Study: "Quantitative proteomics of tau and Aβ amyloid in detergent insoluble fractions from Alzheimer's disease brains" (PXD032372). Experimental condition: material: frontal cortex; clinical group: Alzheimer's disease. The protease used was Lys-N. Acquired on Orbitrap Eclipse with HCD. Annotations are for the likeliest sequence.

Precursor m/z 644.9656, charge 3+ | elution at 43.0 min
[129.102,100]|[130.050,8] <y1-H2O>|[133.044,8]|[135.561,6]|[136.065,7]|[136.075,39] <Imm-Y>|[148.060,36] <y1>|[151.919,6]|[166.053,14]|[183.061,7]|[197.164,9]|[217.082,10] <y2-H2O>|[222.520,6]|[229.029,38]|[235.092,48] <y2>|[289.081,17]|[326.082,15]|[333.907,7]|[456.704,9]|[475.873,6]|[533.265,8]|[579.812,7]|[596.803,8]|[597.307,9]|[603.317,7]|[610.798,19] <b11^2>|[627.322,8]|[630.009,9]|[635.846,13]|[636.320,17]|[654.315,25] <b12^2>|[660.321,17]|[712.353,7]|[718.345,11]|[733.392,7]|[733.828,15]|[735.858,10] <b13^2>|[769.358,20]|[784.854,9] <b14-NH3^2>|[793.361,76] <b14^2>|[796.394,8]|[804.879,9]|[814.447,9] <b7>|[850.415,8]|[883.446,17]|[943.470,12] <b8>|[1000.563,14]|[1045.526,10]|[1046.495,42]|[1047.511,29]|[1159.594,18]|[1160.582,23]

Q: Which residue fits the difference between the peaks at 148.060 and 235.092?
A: With a residue mass of 87.032, serine (S) matches the gap of 87.032.

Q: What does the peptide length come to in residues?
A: 17 residues long.

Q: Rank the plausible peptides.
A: KTTRTPEEGGYSYDISE
Posterior probability: 99%

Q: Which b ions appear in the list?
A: b7, b8, b11, b12, b13 and b14.

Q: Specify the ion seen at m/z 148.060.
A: m/z 148.060 is assigned as y1, that is, the last residue (E), charge 1+.